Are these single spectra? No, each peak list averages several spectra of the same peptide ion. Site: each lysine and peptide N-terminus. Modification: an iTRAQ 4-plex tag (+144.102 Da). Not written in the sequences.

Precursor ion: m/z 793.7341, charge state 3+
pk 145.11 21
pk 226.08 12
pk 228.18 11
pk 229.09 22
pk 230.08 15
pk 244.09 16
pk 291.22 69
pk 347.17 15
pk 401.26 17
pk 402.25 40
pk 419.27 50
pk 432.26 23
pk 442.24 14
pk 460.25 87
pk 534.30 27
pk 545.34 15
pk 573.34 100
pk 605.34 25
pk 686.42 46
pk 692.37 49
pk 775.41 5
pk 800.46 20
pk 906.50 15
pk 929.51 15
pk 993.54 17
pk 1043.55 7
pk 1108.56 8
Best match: DSLILNENNNDSLTSADQK, near certain
Theoretical neutral mass: 2378.1805 Da
Explained intensity: 99%
Interpreted peaks: b4 = 573.34; b3 = 460.25; y1 = 291.22; y2 = 419.27; y5 = 692.37; b5 = 686.42; y2-NH3 = 402.25; y3 = 534.30; y4 = 605.34; a3 = 432.26; int NN = 229.09; whole tag = 145.11; b6 = 800.46; y2-H2O = 401.26; y8 = 993.54; int NE = 244.09; int ND = 230.08; y7 = 906.50; b7 = 929.51; a4 = 545.34; b2 = 347.17; b3-H2O = 442.24; int NE-H2O = 226.08; y9 = 1108.56; b8 = 1043.55; y6-H2O = 775.41

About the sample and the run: Material from Plasmodium falciparum was analysed. For these spectra the fragmentation method was HCD.